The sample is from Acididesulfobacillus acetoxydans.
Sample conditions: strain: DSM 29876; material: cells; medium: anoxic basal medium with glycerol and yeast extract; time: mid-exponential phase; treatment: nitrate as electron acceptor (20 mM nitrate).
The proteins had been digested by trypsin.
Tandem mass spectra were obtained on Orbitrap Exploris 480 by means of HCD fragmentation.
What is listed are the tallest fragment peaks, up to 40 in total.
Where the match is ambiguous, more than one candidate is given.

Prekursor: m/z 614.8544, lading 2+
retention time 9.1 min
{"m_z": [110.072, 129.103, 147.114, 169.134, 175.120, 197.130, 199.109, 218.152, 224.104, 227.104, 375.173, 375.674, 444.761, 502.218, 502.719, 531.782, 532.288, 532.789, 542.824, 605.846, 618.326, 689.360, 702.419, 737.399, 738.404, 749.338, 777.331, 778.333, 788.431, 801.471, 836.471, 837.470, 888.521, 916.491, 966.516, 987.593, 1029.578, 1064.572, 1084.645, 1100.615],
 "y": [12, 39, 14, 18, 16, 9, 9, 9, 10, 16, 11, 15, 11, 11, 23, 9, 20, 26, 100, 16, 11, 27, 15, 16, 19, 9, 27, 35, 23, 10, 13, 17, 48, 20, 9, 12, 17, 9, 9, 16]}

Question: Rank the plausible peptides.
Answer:
- GSPVSVKENIAK, very high

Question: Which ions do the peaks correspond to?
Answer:
y1 +K 147.114
y2 +A 218.152
y6 702.419
y8 +SV 888.521
y8^2+ 444.761
y9 +V 987.593
y10 +P 1084.645
y10^2+ 542.824
y1-18 129.103
b3-18 224.104
b11-18 1064.572
b11-18^2+ 532.789
precursor-18^2+ 605.846

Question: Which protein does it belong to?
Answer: Dinitrogenase iron-molybdenum cofactor (DEACI_4120, A0A8S0Y0M5), residues 89 to 100.

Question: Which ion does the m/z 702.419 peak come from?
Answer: m/z 702.419 is assigned as y6, that is, the last 6 residues (KENIAK), charge 1+.

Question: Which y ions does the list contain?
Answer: y1, y2, y6, y8, y9 and y10.